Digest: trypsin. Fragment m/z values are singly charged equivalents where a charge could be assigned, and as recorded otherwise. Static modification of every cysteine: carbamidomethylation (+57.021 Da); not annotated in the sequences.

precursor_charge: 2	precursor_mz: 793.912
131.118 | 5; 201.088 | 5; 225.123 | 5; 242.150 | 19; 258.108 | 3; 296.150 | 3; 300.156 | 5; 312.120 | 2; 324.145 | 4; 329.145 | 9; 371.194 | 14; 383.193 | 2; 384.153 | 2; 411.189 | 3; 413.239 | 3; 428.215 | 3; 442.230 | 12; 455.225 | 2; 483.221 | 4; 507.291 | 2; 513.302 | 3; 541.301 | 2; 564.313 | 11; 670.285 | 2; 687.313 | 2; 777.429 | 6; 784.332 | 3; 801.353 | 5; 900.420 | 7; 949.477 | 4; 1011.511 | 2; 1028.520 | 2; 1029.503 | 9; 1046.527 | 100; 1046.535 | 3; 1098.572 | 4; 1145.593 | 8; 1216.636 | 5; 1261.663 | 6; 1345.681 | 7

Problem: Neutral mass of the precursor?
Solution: The calculation (m/z − 1.00728) × 2 returns 1585.809 Da.

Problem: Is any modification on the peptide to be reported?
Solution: No modification to report.

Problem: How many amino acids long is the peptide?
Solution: The peptide has 15 residues.

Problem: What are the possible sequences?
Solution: LQEAVPGDNVGFNVK - 99%

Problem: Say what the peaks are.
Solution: 507.291 [y4], 564.313 [y5], 777.429 [y7], 949.477 [y9], 1046.527 [y10], 1145.593 [y11], 1216.636 [y12], 1345.681 [y13], 242.150 [b2], 371.194 [b3], 442.230 [b4], 541.301 [b5], 1028.520 [y10-H2O], 1029.503 [y10-NH3], 225.123 [b2-NH3], 513.302 [a5], 201.088 [internal EA], 258.108 [internal QE], 300.156 [internal EAV], 329.145 [internal QEA], 384.153 [internal PGDN], 428.215 [internal QEAV], 483.221 [internal PGDNV]

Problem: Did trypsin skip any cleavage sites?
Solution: There are none.

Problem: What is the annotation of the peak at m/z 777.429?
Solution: That peak, m/z 777.429, is y7: the last 7 residues (NVGFNVK), charge 1+.

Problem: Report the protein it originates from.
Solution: Elongation factor 1-alpha (Q26487, Spodoptera frugiperda), residues 285 to 299 (shared; other genes: 4).

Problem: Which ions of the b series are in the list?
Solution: b2, b3, b4 and b5.